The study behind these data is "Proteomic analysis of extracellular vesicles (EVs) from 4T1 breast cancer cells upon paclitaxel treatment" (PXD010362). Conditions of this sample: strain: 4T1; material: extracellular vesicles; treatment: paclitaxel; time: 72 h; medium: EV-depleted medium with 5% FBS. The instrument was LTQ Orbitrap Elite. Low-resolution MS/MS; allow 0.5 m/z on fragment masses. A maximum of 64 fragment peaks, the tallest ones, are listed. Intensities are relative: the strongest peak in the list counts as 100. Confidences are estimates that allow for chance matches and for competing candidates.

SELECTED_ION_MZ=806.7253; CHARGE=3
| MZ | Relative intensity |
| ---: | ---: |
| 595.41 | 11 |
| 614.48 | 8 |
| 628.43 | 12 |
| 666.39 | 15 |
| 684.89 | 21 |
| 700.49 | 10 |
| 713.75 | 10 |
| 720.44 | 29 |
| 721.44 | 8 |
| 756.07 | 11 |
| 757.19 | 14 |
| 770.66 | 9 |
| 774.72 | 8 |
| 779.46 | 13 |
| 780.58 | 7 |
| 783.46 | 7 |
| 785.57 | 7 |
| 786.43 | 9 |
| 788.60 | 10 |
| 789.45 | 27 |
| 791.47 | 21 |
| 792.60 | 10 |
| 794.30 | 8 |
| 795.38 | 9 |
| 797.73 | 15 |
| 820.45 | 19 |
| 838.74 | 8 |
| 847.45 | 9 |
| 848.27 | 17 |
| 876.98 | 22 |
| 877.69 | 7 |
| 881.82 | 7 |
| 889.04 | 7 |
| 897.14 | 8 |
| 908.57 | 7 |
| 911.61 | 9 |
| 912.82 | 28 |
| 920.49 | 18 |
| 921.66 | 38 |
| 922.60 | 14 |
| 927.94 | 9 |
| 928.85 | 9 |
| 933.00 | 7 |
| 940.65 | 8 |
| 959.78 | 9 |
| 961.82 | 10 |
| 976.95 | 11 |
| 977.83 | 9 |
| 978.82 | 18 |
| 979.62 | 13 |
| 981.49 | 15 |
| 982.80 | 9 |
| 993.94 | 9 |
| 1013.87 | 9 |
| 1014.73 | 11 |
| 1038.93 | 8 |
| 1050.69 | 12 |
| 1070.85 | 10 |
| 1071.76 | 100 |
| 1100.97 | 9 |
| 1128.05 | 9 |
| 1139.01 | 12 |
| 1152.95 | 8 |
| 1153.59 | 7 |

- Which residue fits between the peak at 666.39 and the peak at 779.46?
  The peaks are 113.07 apart, matching leucine or isoleucine (L/I) with residue mass 113.08.

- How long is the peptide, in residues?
  Residues: 22.

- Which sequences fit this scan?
  (-17.03)-QAADQMKNQEQLAAELAEFTAK
Chance of being right: 99%

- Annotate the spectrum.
  595.41 is y5; 628.43 is b6 or b11++; 666.39 is y6; 684.89 is b12++; 720.44 is b13++; 756.07 is b14++; 779.46 is y7; 780.58 is y7 M+1; 820.45 is b15++; 876.98 is b16++; 908.57 is y8; 912.82 is b17++; 961.82 is y17++; 976.95 is b18++; 981.49 is b9-NH3; 1050.69 is y10 or b19++